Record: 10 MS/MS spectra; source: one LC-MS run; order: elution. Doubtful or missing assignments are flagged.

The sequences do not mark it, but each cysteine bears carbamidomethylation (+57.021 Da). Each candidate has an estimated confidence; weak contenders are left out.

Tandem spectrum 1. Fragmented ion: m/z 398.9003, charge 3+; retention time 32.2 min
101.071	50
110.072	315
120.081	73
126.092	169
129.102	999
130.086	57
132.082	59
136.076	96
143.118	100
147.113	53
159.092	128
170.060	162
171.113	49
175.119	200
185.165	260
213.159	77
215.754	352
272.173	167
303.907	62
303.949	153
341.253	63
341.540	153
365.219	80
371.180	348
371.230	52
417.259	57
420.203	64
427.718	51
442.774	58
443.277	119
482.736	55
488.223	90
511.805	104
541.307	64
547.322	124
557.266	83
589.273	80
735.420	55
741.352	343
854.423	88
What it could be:
1. IKVLPSHDASK, probability 0.98
Modified residues: none
Elemental formula: C53H91N15O16
Explained intensity: 44%
Backbone bonds with an ion: 6 of 10
Ion assignments: 147.113 [y1]; 420.203 [y4]; 557.266 [y5]; 741.352 [y7]; 371.180 [y7++]; 854.423 [y8]; 427.718 [y8++]; 541.307 [y10++]; 341.253 [b3]; 129.102 [y1-H2O]; 130.086 [y1-NH3]; 110.072 [immonium H]

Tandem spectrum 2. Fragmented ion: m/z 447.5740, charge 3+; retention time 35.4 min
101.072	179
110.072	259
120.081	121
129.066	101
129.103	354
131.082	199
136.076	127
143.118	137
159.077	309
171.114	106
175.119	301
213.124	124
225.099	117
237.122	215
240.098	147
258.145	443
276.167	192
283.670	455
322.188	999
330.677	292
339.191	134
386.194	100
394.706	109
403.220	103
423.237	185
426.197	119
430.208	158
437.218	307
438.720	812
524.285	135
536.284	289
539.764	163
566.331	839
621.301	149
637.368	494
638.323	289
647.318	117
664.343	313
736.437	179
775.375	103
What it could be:
1. KVHSPQQVDFR, probability 0.99
Modified residues: none
Elemental formula: C59H93N19O17
Explained intensity: 35%
Backbone bonds with an ion: 5 of 10
Ion assignments: 175.119 [y1]; 322.188 [y2]; 437.218 [y3]; 536.284 [y4]; 664.343 [y5]; 339.191 [b6++]; 403.220 [b7++]; 647.318 [y5-NH3]; 775.375 [y6-NH3]; 330.677 [b6-NH3++]; 394.706 [b7-NH3++]; 101.072 [immonium Q]; 110.072 [immonium H]; 120.081 [immonium F]

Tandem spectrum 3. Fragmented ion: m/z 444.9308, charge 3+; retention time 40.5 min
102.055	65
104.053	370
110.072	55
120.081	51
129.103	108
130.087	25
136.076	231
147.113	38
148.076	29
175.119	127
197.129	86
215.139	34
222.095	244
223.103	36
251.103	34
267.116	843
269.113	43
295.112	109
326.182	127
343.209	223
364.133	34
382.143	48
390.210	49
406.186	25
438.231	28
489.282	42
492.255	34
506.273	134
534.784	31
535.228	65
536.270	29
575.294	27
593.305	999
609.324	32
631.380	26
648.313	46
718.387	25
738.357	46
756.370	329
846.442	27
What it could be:
1. KVHVIFNYKGK, probability 0.60
Ion assignments: 147.113 [y1]; 609.324 [y5]; 129.103 [y1-H2O]; 130.087 [y1-NH3]; 110.072 [immonium H]; 120.081 [immonium F]; 136.076 [immonium Y]
Probably mixed in: MYSYPAR, charge 2, m/z 444.21; its peaks: 175.119 [y1]; 295.112 [b2]; 343.209 [y3]; 382.143 [b3]; 506.273 [y4]; 593.305 [y5]; 756.370 [y6]

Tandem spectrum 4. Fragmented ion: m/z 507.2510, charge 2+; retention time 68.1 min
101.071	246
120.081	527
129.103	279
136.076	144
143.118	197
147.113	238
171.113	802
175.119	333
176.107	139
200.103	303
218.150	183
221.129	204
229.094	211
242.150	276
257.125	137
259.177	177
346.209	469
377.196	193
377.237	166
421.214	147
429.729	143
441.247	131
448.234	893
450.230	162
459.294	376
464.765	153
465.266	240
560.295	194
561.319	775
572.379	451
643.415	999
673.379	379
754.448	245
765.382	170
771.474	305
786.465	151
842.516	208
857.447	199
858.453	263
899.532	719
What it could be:
1. FTFNDEIK, probability 0.90
Modified residues: none
Elemental formula: C47H68N10O15
Explained intensity: 11%
Backbone bonds with an ion: 2 of 7
Ion assignments: 147.113 [y1]; 765.382 [y6]; 129.103 [y1-H2O]; 221.129 [a2]; 120.081 [immonium F]
Probably mixed in: LGAQALLGAAK, charge 2, m/z 506.81; its peaks: 171.113 [b2]; 218.150 [y2]; 242.150 [b3]; 346.209 [y4]; 441.247 [b5]; 459.294 [y5]; 572.379 [y6]; 643.415 [y7]; 771.474 [y8]; 899.532 [y10]

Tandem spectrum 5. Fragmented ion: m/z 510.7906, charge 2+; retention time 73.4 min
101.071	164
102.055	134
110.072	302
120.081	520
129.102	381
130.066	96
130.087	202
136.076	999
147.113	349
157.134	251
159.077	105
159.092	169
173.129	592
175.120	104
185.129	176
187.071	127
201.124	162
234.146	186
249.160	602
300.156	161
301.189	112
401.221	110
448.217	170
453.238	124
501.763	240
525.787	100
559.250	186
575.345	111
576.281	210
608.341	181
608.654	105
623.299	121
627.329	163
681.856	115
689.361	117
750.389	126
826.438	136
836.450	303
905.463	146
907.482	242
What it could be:
1. IADLGVASFK, probability 0.99
Modified residues: none
Elemental formula: C47H77N11O14
Explained intensity: 31%
Backbone bonds with an ion: 5 of 9
Ion assignments: 147.113 [y1]; 608.341 [y6]; 836.450 [y8]; 907.482 [y9]; 185.129 [b2]; 300.156 [b3]; 129.102 [y1-H2O]; 130.087 [y1-NH3]; 157.134 [a2]; 120.081 [immonium F]

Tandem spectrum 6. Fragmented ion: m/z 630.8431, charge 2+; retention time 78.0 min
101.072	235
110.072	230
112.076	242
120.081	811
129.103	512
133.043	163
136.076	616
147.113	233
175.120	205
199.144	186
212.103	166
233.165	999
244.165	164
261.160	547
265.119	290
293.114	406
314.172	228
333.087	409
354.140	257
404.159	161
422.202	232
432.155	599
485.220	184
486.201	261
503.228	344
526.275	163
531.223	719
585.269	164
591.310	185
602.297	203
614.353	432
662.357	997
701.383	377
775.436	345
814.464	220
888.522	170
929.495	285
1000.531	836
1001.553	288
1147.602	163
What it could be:
1. IFADLSPQEIK, probability 0.90
Modified residues: none
Elemental formula: C58H93N13O18
Explained intensity: 40%
Backbone bonds with an ion: 7 of 10
Ion assignments: 147.113 [y1]; 614.353 [y5]; 701.383 [y6]; 814.464 [y7]; 929.495 [y8]; 1000.531 [y9]; 1147.602 [y10]; 261.160 [b2]; 129.103 [y1-H2O]; 233.165 [a2]; 101.072 [immonium Q]; 120.081 [immonium F]

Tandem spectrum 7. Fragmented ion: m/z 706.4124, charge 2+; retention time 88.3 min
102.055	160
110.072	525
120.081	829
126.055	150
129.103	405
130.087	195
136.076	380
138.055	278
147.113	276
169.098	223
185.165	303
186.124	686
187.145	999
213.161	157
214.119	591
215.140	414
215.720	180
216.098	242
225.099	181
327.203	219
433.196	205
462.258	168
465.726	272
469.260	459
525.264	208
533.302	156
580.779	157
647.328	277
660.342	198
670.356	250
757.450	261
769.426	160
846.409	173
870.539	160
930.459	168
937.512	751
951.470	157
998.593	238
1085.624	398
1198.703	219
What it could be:
1. NVLSGAISPELIAK, probability 0.90
Modified residues: none
Elemental formula: C63H110N16O20
Explained intensity: 34%
Backbone bonds with an ion: 6 of 13
Ion assignments: 147.113 [y1]; 757.450 [y7]; 870.539 [y8]; 998.593 [y10]; 1085.624 [y11]; 1198.703 [y12]; 214.119 [b2]; 327.203 [b3]; 129.103 [y1-H2O]; 130.087 [y1-NH3]; 525.264 [b6-NH3]; 186.124 [a2]; 216.098 [int. SGA]; 102.055 [immonium E]

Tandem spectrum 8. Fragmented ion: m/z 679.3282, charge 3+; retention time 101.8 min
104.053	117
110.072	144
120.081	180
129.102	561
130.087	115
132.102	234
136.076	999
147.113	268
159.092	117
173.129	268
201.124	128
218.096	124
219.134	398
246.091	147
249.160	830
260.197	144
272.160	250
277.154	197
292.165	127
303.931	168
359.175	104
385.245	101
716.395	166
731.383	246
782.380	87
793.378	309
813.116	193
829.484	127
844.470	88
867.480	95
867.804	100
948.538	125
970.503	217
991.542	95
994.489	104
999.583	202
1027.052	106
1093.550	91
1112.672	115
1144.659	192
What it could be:
1. YKAISDELDHALNDMTSI, probability 0.60
Ion assignments: 132.102 [y1]; 219.134 [y2]; 793.378 [y7]; 292.165 [b2]; 201.124 [y2-H2O]; 272.160 [int. AIS]; 104.053 [immonium M]; 110.072 [immonium H]; 136.076 [immonium Y]
Probably mixed in: NMLGLLGNVAEVK, charge 2, m/z 679.38; its peaks: 147.113 [y1]; 246.091 [b2]; 359.175 [b3]; 716.395 [y7]; 829.484 [y8]; 999.583 [y10]; 1112.672 [y11]

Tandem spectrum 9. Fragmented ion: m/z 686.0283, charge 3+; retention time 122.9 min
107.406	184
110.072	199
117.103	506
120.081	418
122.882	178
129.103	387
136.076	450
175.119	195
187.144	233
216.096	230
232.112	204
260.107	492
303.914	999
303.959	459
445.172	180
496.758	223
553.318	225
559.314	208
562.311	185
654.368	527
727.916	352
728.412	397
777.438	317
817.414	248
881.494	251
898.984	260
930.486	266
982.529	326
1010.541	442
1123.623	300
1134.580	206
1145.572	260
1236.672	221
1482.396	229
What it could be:
1. VCDQVFALIENLTHQIR, probability 0.99
Modified residues: only the fixed ones
Elemental formula: C90H146N26O27S
Explained intensity: 46%
Backbone bonds with an ion: 9 of 16
Ion assignments: 175.119 [y1]; 553.318 [y4]; 654.368 [y5]; 881.494 [y7]; 1010.541 [y8]; 1123.623 [y9]; 562.311 [y9++]; 727.916 [y12++]; 777.438 [y13++]; 898.984 [y15++]; 260.107 [b2]; 496.758 [y8-H2O++]; 232.112 [a2]; 110.072 [immonium H]; 120.081 [immonium F]; 728.412 [y12++ iso1]

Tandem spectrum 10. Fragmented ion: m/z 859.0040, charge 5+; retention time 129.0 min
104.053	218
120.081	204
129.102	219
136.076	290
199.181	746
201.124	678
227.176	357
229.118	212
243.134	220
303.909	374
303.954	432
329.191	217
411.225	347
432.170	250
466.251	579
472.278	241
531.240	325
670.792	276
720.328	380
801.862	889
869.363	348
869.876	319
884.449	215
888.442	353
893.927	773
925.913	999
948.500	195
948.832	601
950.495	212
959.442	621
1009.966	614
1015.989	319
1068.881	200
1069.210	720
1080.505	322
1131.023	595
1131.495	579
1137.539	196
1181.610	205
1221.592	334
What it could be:
1. MYHVPDDKYGCLSGNIPALELMALYVAAAMHDYDHPGR, probability 0.90
Modified residues: only the fixed ones
Elemental formula: C190H284N50O56S4
Explained intensity: 61%
Backbone bonds with an ion: 14 of 37
Ion assignments: 329.191 [y3]; 466.251 [y4]; 670.792 [y12++]; 720.328 [y13++]; 801.862 [y14++]; 893.927 [y16++]; 959.442 [y17++]; 1015.989 [y18++]; 1080.505 [y19++]; 432.170 [b3]; 531.240 [b4]; 869.363 [b15++]; 925.913 [b16++]; 1009.966 [b18++]; 1131.023 [b20++]; 1131.495 [b9-H2O]; 201.124 [int. LS]; 243.134 [int. LE]; 411.225 [int. PALE]; 104.053 [immonium M]; 136.076 [immonium Y]

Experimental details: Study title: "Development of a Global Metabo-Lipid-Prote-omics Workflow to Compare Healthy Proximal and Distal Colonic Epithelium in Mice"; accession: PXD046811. Organism: Mus musculus. Conditions of this sample: genotype: wild type; health: healthy. The proteins underwent trypsin digestion. The mass spectrometer used was Q Exactive HF-X, with HCD as the fragmentation method.